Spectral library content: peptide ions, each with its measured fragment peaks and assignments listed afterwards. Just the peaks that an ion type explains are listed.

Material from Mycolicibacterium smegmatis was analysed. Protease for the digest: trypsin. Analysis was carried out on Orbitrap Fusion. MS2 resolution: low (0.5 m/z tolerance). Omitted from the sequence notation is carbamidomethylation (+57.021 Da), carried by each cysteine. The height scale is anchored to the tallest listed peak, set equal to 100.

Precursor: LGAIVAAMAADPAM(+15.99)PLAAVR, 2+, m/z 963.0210
157.17   29 y(1)-H2O
171.18   53 b(2)
175.16   82 y(1)
242.19   74 b(3)
327.26   51 y(3)-H2O or a(4)
345.20   36 y(3)
355.25   40 b(4)
398.34   29 y(4)-H2O
416.29   29 y(4)
426.30   45 a(5)
454.37   23 b(5)
497.40   30 a(6)
529.38   22 y(5)
596.43   24 b(7)
626.37   44 y(6)
941.58   100 y(9)
942.64   29 y(9) isotope
1056.62   25 y(10)
1063.63   38 b(12)-H2O
1127.64   30 y(11)
1134.66   37 b(13)-H2O
1198.64   27 y(12)
1329.69   27 y(13)
Confidence in the match: 0.99

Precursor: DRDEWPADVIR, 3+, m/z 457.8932
157.08   9 y(1)-H2O
159.10   100 imm W
175.17   53 y(1)
255.16   18 b(2)-NH3
272.23   16 b(2)
370.17   13 b(3)-NH3 or y(3)-NH3
387.25   50 y(3)
388.18   9 y(3) isotope
488.23   38 a(4)
502.31   33 y(4)
503.34   11 y(4) isotope
516.20   59 b(4)
517.16   19 b(4) isotope
573.35   38 y(5)
574.33   15 y(5) isotope
670.42   35 y(6)
671.42   13 y(6) isotope
702.28   25 b(5)
Confidence in the match: 0.99

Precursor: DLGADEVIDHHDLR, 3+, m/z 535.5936
157.14   21 y(1)-H2O
175.17   24 y(1)
201.17   100 a(2)
229.12   15 b(2)
288.28   48 y(2)
339.29   10 b(4)-H2O or y(5)++
444.28   18 a(5) or y(7)-H2O++
502.98   15 y(8)++
540.21   15 y(4)
677.38   18 y(5)
792.46   10 y(6)
Confidence in the match: 0.99

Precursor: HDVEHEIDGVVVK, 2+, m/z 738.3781
129.11   27 y(1)-H2O
147.06   40 y(1)
246.14   35 y(2)
253.10   46 b(2)
334.16   21 b(3)-H2O
345.26   15 y(3)
352.14   14 b(3)
374.18   14 b(6)++
430.83   11 b(7)++
453.16   6 a(4)
481.14   15 b(4)
488.43   20 b(8)++
501.39   30 y(5)
502.26   6 y(5) isotope
516.75   100 b(9)++
566.36   48 b(10)++
616.41   20 y(6)
618.15   13 b(5)
729.45   23 y(7)
747.35   15 b(6)
858.50   12 y(8)
859.44   5 y(8) isotope
860.35   5 b(7)
975.38   12 b(8)
995.54   18 y(9)
1032.49   16 b(9)
1033.45   5 b(9) isotope
1103.55   8 a(10)
1113.56   5 b(10)-H2O
1124.67   8 y(10)
1131.55   39 b(10)
1132.55   7 b(10) isotope
1223.71   12 y(11)
1230.64   18 b(11)
1231.57   7 b(11) isotope
Confidence in the match: 0.99

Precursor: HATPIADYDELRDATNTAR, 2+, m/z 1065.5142
136.17   17 imm Y
175.12   67 y(1)
181.10   23 a(2)
209.16   84 b(2)
246.20   16 y(2)
310.13   56 b(3)
389.21   13 b(4)-H2O
591.34   14 b(6)
633.45   67 y(6)
634.46   19 y(6) isotope
706.37   35 b(7)
713.26   71 y(12)++
748.40   13 y(7)
911.20   50 y(16)++
961.87   34 y(17)++
984.51   23 b(9)
1056.84   100 p-H2O++
Confidence in the match: 0.99